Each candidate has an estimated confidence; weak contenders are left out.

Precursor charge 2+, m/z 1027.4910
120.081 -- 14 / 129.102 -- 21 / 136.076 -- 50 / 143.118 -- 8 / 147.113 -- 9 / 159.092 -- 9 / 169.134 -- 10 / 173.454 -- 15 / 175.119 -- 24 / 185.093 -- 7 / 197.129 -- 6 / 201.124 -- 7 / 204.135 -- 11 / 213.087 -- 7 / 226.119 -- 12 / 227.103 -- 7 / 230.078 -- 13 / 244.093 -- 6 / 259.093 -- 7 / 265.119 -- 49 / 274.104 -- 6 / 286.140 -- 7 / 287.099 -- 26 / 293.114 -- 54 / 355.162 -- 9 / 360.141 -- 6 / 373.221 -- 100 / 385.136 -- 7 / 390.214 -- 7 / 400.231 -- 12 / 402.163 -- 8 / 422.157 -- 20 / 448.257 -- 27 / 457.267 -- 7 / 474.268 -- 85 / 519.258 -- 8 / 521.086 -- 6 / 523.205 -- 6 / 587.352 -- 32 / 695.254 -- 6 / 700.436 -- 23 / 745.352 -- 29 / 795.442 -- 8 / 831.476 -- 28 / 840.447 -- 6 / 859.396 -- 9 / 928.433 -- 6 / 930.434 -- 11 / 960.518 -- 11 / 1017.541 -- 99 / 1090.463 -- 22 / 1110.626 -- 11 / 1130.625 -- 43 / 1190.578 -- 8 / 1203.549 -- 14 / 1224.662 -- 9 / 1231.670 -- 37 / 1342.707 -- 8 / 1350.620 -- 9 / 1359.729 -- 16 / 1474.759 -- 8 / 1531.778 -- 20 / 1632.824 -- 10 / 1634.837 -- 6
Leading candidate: YEETGDQTLGEMLLTPTR
Probability correct: 99%
Lower-ranked matches: none
Modifications: none; Molecular formula: C87H140N22O33S; Calculated monoisotopic mass: 2052.9674 Da; Error: +0.0 ppm; Intensity explained: 64%; Bonds covered: 15 of 17
Annotated peaks: 136.076 is immonium Y, 175.119 is y1+, 244.093 is DQ internal, 259.093 is EE internal, 265.119 is a2+, 274.104 is TGD internal, 293.114 is b2+, 360.141 is EET internal, 373.221 is y3+, 402.163 is TGDQ internal, 422.157 is b3+, 474.268 is y4+, 523.205 is b4+, 587.352 is y5+, 695.254 is b6+, 700.436 is y6+, 831.476 is y7+, 960.518 is y8+, 1017.541 is y9+, 1130.625 is y10+, 1231.670 is y11+, 1342.707 is y12-NH3+, 1359.729 is y12+, 1474.759 is y13+, 1531.778 is y14+, 1632.824 is y15+

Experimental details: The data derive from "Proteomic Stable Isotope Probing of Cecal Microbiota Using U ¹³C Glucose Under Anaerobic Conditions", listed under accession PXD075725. Proteins extracted from anaerobic cultures, FASP trypsin digestion (30 kDa filters), desalted; 1 µg peptides on XSelect CSH C18 nanoLC, 90 min gradient, Orbitrap Fusion DDA, HCD MS2 at 30,000 resolution, 5 m/z isolation window. Recorded for this sample: organism: mouse cecal microbiota; treatment: 100% U-13C glucose labelling; medium: deoxygenated M9 medium with 0.3 g/L sodium thioglycolate; setting: anaerobic incubation. Peptides were produced with trypsin as the protease. These are HCD spectra acquired on Orbitrap Fusion Lumos.